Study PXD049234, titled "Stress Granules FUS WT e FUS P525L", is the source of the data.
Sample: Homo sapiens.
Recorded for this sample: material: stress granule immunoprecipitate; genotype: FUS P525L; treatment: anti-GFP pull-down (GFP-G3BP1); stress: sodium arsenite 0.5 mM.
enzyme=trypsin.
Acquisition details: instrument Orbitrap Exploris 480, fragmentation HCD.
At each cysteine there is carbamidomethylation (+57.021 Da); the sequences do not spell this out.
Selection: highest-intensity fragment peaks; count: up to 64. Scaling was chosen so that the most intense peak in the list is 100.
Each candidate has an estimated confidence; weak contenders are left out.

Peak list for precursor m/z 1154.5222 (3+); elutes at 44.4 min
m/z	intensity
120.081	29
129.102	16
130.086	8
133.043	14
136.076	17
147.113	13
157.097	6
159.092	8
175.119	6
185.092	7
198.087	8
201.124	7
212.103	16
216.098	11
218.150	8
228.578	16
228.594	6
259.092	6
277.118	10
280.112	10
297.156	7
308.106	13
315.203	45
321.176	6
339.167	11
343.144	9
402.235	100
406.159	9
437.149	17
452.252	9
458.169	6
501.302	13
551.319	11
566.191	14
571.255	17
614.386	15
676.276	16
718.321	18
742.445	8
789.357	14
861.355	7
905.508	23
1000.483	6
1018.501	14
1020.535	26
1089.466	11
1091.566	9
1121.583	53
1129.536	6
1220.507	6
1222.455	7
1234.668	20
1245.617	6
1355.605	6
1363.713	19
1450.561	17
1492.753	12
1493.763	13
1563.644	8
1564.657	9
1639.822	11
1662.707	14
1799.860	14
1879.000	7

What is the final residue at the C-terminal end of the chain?
Residue: lysine (K).

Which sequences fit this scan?
- IDPNMFADGQMDDLVCFEELTDYQLVSPAK, probability 99%

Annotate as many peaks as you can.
{"147.113": "y1", "218.150": "y2", "315.203": "y3", "402.235": "y4", "501.302": "y5", "614.386": "y6", "742.445": "y7", "905.508": "y8", "1020.535": "y9", "1121.583": "y10", "1234.668": "y11", "1363.713": "y12", "1492.753": "y13", "1639.822": "y14", "1799.860": "y15", "571.255": "b5", "718.321": "b6", "789.357": "b7", "1089.466": "b10", "1220.507": "b11", "1450.561": "b13", "1563.644": "b14", "1662.707": "b15", "129.102": "y1-H2O", "130.086": "y1-NH3", "201.124": "a2", "157.097": "SP-CO internal", "185.092": "SP internal", "212.103": "PN internal", "259.092": "EE internal", "277.118": "FE internal", "280.112": "CF-CO internal", "308.106": "CF internal", "343.144": "PNM internal", "406.159": "FEE internal", "437.149": "CFE internal", "458.169": "DPNM internal", "566.191": "CFEE internal", "676.276": "PNMFAD internal", "120.081": "imm F", "133.043": "imm C(cam)", "136.076": "imm Y", "1493.763": "y13 iso1", "1564.657": "b14 iso1"}

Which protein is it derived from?
ATP-dependent RNA helicase DDX24 (DDX24, Q9GZR7), residues 34 to 63.

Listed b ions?
b5, b6, b7, b10, b11, b13, b14 and b15.

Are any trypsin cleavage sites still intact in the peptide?
Zero missed sites.

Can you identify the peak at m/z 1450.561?
That's b13 at m/z 1450.561, in other words the first 13 residues (IDPNMFADGQMDD), charge 1+.